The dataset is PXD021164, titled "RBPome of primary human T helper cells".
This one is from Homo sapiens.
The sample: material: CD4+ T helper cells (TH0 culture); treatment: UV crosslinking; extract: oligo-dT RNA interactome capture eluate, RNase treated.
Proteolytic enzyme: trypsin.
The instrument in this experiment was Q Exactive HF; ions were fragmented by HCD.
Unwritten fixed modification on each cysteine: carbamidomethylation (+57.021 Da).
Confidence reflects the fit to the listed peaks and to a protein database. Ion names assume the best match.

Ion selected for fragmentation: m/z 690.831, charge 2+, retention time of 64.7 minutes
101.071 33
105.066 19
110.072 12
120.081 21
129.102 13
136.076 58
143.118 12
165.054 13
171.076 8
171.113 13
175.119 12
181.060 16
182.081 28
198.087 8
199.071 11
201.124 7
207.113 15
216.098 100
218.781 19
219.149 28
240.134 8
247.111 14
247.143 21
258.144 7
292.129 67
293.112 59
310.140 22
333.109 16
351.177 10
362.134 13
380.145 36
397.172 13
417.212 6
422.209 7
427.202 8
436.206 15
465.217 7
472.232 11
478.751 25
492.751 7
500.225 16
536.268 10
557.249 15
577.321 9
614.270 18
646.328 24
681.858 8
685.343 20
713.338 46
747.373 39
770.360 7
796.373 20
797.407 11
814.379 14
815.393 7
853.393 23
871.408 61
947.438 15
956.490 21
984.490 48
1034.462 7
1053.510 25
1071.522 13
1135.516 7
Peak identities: 182.081 y1+ +Y, 310.140 y2+ +Q, 397.172 y3+ +S, 500.225 b4+, 557.249 b5+ +G, 614.270 b6+ +G, 713.338 b7+ +V, 814.379 b8+ +T, 871.408 b9+ +G, 436.206 b9++, 984.490 b10+ +L, 492.751 b10++, 1071.522 b11+ +S, 536.268 b11++, 292.129 y2-H2O+, 293.112 y2-NH3+, 380.145 y3-NH3+, 796.373 b8-H2O+, 853.393 b9-H2O+, 427.202 b9-H2O++, 1053.510 b11-H2O+, 207.113 a2+, 472.232 a4+, 685.343 a7+, 956.490 a10+, 143.118 internal-GL-CO, 171.113 internal-GL, 198.087 internal-SQ-H2O, 201.124 internal-VT, 216.098 internal-SQ, 240.134 internal-GVT-H2O, 258.144 internal-GVT, 351.177 internal-HGGV, 101.071 immonium Q, 110.072 immonium H, 136.076 immonium Y
Best match: AYQHGGVTGLSQY (0.99)
Modified residues: none | Formula: C61H89N17O20 | Cleavages seen: 9 of 12 | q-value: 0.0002 | Source protein: Regulator of nonsense transcripts 1 (UPF1, Q92900) | Location: 1117-1129 | Species: Homo sapiens